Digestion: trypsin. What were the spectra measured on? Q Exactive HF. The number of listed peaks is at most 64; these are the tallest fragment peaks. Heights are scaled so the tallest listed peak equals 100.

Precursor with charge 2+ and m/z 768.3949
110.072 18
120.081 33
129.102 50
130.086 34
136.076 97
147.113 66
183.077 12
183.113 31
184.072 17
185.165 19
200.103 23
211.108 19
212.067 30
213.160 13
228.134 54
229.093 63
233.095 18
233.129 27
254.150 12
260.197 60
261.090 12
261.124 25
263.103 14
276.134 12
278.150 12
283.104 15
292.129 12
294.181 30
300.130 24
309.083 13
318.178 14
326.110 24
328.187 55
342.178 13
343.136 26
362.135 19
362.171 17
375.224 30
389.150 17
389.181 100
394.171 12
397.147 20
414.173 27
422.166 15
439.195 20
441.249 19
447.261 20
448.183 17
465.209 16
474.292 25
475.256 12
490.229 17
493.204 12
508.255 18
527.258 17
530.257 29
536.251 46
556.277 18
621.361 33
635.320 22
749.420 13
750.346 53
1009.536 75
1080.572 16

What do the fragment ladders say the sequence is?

In neutral form, the 2+ precursor at m/z 768.3949 has a mass of 1534.775 Da.

y fragments, read from the C-terminus, starting with one water and one proton (19.018):
y1 147.113: +128.095 = K
y2 260.197: +113.084 = L/I
y3 375.224: +115.027 = D
y4 474.292: +99.068 = V
y5 621.361: +147.069 = F
y6 749.420: +128.059 = Q
y8 1009.536: +260.116 = a gap that could be L/I + M(+15.99), or P + Y
y9 1080.572: +71.036 = A
Intact peptide (MH+) less the final y ion: 455.21 = a gap (residues unknown)

The b-ion series, read from the N-terminus, with a start of 1.007 (one proton):
b2 228.134: +227.127 = a gap that could be A + R, or L/I + N, or Q + V
b3 342.178: +114.044 = N
b5 527.258: +185.080 = a gap that could be A + N, or G + Q

From b 342.178, y 1080.572 and the neutral mass: 114.04 = N

So far the sequence reads {227.127}NNA{260.116}QFVDLK, with masses in place of the unread parts. Any L could be I.

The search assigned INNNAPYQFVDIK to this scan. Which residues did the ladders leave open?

Gap 227.127 -> IN (227.127)
Gap 260.116 -> PY (260.116)
Total: 1534.778 Da calculated, 1534.775 Da from the precursor.

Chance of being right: 99%
Peak identities: 389.181 = internal-PYQ; 136.076 = imm. Y; 1009.536 = y8; 147.113 = y1; 260.197 = y2; 328.187 = internal-VDI; 228.134 = b2; 750.346 = internal-PYQFVD; 129.102 = y1-18; 536.251 = internal-PYQF; 130.086 = y1-17; 120.081 = imm. F; 621.361 = y5; 375.224 = y3; 414.173 = internal-NNNA; 343.136 = internal-NNN; 474.292 = y4; 300.130 = internal-NNA; 635.320 = internal-PYQFV; 439.195 = b4-17; 211.108 = b2-17; 527.258 = b5; 490.229 = internal-QFVD; 362.171 = internal-FVD; 1080.572 = y9; 749.420 = y6; 342.178 = b3; 475.256 = internal-FVDI